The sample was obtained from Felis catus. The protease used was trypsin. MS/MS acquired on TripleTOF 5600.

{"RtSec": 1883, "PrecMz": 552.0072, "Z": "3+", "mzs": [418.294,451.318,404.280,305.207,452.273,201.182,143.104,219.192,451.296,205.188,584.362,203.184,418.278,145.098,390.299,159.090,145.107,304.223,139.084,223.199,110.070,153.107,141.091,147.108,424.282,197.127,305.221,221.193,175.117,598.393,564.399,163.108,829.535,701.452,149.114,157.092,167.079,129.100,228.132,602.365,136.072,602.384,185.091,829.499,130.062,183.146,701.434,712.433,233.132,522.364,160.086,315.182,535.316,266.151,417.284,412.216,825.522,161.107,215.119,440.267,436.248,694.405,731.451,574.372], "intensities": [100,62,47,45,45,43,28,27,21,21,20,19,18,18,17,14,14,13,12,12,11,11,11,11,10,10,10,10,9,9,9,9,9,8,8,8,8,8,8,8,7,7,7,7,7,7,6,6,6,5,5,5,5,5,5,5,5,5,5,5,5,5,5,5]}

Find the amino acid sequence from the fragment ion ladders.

Precursor neutral mass is 1653.000 Da (m/z 552.0072, charge state 3+).

The y series goes from the C-terminus, and its starting value is water plus a proton (19.018):
y1 451.318: +432.300 = K(+304.21)
y2 598.393: +147.075 = F
y3 712.433: +114.040 = N
y4 825.522: +113.089 = L/I
Step from the last y ion to MH+: 828.49 = a gap that this step does not resolve

b series from the N-terminal end, starting value H+ (1.007):
b1 418.294: +417.287 = L/I with the terminal +304.21
b3 602.384: +184.090 = a mass that would fit P + S
b4 701.452: +99.068 = V
b5 829.499: +128.047 = Q

Reading, N- to C-terminus: [iTRAQ8plex]-L[gap 184.090]VQLNFK[iTRAQ8plex] (unresolved stretches are given as masses). L is written for L/I.

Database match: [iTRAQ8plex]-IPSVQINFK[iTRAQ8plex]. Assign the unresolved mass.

PS accounts for the 184.090 gap (calc. 184.085).
Total: 1653.008 Da calculated, 1653.000 Da from the precursor.

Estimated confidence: confident, 99%
Fragment assignments:
* 390.30 = a1
* 418.29 = b1
* 451.32 = y1
* 584.36 = b3-H2O
* 598.39 = y2
* 602.38 = b3
* 701.45 = b4
* 712.43 = y3
* 825.52 = y4
* 829.50 = b5